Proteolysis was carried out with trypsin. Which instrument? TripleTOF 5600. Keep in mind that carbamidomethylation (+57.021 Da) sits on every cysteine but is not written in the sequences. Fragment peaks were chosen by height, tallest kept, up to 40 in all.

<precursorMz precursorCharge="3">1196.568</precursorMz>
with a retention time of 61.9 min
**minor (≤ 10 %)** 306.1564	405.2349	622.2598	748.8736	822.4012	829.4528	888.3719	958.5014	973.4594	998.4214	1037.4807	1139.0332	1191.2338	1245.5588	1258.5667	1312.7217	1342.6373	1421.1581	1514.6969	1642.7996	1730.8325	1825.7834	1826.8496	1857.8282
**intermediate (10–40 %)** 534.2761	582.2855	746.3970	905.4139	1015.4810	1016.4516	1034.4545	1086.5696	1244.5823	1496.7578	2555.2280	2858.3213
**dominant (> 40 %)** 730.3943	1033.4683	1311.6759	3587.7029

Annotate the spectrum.
y2 (306.1564), y3 (405.2349), y4 (534.2761), y6 (730.3943), y7 (829.4528), y8 (958.5014), y9 (1086.5696), y11 (1311.6759), y13 (1496.7578), y13++ (748.8736), y14++ (822.4012), y15 (1730.8325), y17++ (973.4594), y22 (2555.2280), b8 (905.4139), b9 (1033.4683), b11 (1258.5667), b13 (1514.6969), b16 (1857.8282), b25 (2858.3213), b8-NH3 (888.3719), b9-NH3 (1016.4516), prec (3587.7029), int. PQQQ[Deamidated]V (582.2855)

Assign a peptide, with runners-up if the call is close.
#1 QQQGQSFTQPQQQQSQSFGQPQQQ[Deamidated]VPVEVMR [high]